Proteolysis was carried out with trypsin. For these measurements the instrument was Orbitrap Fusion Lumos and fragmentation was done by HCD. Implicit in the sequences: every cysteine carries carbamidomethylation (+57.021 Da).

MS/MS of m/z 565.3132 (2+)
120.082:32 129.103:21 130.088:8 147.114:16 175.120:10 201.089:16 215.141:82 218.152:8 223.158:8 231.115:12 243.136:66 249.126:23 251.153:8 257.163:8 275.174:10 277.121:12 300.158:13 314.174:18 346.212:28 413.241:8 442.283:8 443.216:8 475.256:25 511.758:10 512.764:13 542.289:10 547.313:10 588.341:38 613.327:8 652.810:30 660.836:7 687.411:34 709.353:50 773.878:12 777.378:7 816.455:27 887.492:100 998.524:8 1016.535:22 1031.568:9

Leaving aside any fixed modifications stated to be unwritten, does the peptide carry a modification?
No, none to report.

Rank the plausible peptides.
LEAEVLEAQK - high

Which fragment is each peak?
129.103 y1-H2O | 130.088 y1-NH3 | 147.114 y1 | 201.089 int EA | 215.141 a2 | 243.136 b2 | 257.163 y2-H2O | 275.174 y2 | 300.158 int AEV | 314.174 b3 | 346.212 y3 | 413.241 int AEVL | 443.216 b4 | 475.256 y4 | 542.289 b5 | 588.341 y5 | 687.411 y6 | 816.455 y7 | 887.492 y8 | 998.524 y9-H2O | 1016.535 y9